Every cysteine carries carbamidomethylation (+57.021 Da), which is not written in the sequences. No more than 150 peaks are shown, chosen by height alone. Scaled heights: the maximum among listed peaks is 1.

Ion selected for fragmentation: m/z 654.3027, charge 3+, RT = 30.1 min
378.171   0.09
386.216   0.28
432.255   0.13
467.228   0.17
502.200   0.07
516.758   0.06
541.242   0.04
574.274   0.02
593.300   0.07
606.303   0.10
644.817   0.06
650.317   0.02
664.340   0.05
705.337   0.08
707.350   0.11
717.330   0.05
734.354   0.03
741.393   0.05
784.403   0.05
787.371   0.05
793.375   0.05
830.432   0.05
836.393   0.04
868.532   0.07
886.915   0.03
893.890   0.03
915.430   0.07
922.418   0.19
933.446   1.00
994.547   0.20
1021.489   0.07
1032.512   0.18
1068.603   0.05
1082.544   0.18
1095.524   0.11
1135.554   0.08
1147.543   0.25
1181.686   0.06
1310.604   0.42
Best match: TSAEYVYDVPEGW[Dioxidation]KER, probability 90%
PTMs: dioxidation on W13 | Calculated mass: 1959.8850 Da | Explained intensity: 56% | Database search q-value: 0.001 | Residues the ladder does not order: T1-S2, A3-Y5, K14-E15
Marked peaks: 933.446 = y7, 1310.604 = y10, 1147.543 = y9, 1032.512 = y8, 467.228 = y7++, 432.255 = y3, 707.350 = y5, 705.337 = y11++, 915.430 = y7-H2O, 516.758 = y8++, 836.393 = y6, 886.915 = y14++, 893.890 = b15++, 574.274 = y9++, 650.317 = y4

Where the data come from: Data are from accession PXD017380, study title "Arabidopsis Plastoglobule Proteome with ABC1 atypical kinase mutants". The biological source of the sample is Arabidopsis thaliana. Sample conditions: strain: Col-0; time: 2.5 weeks growth; medium: soil, 16 hour photoperiod. Proteins were proteolysed with trypsin. Measured on Q Exactive.